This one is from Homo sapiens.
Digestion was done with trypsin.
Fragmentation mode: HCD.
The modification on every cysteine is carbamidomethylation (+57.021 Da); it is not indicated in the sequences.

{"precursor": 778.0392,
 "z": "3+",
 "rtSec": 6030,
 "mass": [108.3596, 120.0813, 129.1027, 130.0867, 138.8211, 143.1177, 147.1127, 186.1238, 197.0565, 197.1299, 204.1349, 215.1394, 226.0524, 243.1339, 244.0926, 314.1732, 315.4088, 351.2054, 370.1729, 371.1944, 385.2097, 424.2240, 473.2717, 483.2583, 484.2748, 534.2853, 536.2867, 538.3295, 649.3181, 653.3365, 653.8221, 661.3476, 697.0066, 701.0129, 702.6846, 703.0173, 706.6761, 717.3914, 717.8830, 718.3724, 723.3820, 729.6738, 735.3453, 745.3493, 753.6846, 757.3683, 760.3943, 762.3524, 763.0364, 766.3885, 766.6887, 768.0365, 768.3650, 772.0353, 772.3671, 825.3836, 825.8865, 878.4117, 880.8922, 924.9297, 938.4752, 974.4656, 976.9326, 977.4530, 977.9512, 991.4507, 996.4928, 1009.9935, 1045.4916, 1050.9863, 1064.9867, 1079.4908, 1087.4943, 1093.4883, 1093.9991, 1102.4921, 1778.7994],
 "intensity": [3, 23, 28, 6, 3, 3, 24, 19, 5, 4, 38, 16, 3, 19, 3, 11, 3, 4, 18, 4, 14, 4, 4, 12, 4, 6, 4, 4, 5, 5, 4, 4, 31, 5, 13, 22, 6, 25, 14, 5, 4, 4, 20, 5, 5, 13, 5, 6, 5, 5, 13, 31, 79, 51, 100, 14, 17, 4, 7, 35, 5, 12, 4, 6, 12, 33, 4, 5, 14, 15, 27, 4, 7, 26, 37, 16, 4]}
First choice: LEAAVAQSEQQGEAALSDARCK (0.90)
Modified residues: only the fixed ones | Molecular formula: C94H158N30O37S | Theoretical neutral mass: 2331.1125 Da | Mass error: -7.2 ppm | Explained intensity: 36% | Bond coverage: 8 of 21 | Order not fixed by the main ion series: L1-E2, A6-Q7, S8-S17, A19-C21
Interpreted peaks:
129.1027,y1-H2O
130.0867,y1-NH3
147.1127,y1
215.1394,a2
243.1339,b2
314.1732,b3
371.1944,EAAV internal
385.2097,b4
484.2748,b5
534.2853,y4
649.3181,y5
772.0353,precursor-H2O(3+)
772.3671,precursor-NH3(3+)
825.3836,y15(2+)
825.8865,y15(2+)+i
880.8922,y16-NH3(2+)
924.9297,y17(2+)
974.4656,y18(2+)
1009.9935,y19(2+)
1045.4916,y20(2+)